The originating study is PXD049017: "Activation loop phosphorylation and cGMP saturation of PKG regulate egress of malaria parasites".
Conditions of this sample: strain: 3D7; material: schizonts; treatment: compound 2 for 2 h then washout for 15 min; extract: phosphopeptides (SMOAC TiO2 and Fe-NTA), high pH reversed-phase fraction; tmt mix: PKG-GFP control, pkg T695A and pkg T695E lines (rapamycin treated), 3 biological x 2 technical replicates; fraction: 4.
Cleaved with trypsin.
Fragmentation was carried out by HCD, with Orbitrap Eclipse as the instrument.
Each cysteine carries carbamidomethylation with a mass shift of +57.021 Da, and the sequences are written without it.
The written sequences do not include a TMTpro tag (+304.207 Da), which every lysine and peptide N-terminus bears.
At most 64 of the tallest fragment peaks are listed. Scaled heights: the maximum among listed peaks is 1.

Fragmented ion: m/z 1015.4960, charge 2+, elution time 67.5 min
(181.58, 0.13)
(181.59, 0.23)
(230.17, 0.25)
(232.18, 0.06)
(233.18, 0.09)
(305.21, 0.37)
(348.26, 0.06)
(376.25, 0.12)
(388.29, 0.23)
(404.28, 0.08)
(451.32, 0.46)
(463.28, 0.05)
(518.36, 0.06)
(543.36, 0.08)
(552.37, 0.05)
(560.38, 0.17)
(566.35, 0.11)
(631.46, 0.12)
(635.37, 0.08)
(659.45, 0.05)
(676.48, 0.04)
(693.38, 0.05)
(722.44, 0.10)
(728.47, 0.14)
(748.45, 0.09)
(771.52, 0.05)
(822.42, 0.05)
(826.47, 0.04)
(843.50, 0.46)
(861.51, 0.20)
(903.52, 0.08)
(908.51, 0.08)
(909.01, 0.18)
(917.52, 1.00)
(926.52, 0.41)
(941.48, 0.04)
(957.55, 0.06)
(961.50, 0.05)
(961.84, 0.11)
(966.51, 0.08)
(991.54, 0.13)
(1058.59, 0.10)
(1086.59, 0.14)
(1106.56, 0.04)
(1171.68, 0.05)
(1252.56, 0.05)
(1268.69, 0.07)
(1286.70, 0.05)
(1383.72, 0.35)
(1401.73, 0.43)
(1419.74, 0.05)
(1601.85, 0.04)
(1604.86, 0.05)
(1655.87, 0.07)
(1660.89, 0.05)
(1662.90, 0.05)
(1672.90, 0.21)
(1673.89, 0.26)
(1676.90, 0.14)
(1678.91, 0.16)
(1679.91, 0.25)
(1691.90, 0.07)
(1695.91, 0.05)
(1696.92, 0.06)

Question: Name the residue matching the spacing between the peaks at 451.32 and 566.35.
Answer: The interval measures 115.03 and matches aspartate (D), residue mass 115.03.

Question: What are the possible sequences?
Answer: VRVS(ph)DNELS(ph)DK (0.99)

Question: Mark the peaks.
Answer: 305.21 (whole tag), 404.28 (b1), 451.32 (y1), 543.36 (b2-NH3), 560.38 (b2), 566.35 (y2), 631.46 (a3), 635.37 (y3-H3PO4), 659.45 (b3), 728.47 (b4-H3PO4), 748.45 (y4-H3PO4), 843.50 (b5-H3PO4), 941.48 (b5), 957.55 (b6-H3PO4), 966.51 (prec-H3PO4^2), 991.54 (y6-H3PO4), 1086.59 (b7-H3PO4), 1106.56 (y7-H3PO4)